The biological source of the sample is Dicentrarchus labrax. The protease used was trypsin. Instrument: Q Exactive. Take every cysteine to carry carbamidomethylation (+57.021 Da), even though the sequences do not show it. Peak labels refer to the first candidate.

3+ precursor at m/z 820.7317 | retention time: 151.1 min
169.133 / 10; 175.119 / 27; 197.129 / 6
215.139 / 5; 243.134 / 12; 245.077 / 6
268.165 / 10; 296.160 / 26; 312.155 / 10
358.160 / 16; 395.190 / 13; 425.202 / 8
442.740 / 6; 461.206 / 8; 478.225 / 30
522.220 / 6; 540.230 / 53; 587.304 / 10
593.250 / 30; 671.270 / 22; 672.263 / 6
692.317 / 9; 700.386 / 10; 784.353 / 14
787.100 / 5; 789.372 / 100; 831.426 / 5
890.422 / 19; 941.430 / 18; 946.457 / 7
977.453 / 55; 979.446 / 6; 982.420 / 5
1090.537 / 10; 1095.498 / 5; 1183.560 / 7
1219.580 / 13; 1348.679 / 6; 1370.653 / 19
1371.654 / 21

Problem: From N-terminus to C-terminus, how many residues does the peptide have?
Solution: Its length is 22 residues.

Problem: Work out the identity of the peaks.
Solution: 175.12 [y1 +R] | 478.23 [y4 +TSD] | 593.25 [y5 +D] | 692.32 [y6 +V] | 789.37 [y7 +P] | 395.19 [y7²⁺] | 890.42 [y8 +T] | 977.45 [y9 +S] | 1090.54 [y10 +I] | 1219.58 [y11 +E] | 296.16 [b3 +(pyro)-QAL] | 425.20 [b4 +E] | 540.23 [b5 +D] | 671.27 [b6 +M] | 784.35 [b7 +L] | 1370.65 [b12] | 522.22 [b5-H2O] | 982.42 [b9-H2O] | 1095.50 [b10-H2O] | 268.17 [a3] | 169.13 [int PV-CO] | 197.13 [int PV] | 215.14 [int TL] | 243.13 [int LE] | 245.08 [int ED] | 312.16 [int PVD] | 358.16 [int LED] | 461.21 [int MLDT] | 1371.65 [b12 M+1]

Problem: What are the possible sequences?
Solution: (pyro)-QALEDMLDTLKEISTPVDTSDR (0.99)

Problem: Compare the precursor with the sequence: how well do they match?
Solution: Computed m/z 820.7319, giving -0.2 ppm error.

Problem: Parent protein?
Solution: T-complex protein 1 subunit gamma (cct3, A0A8P4GF24), residues 127 to 148.

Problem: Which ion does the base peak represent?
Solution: The annotation at m/z 789.372 is y7, which stands for the last 7 residues (PVDTSDR), charge 1+.

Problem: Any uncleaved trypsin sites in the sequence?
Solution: Yes; the enzyme missed 1, after K11.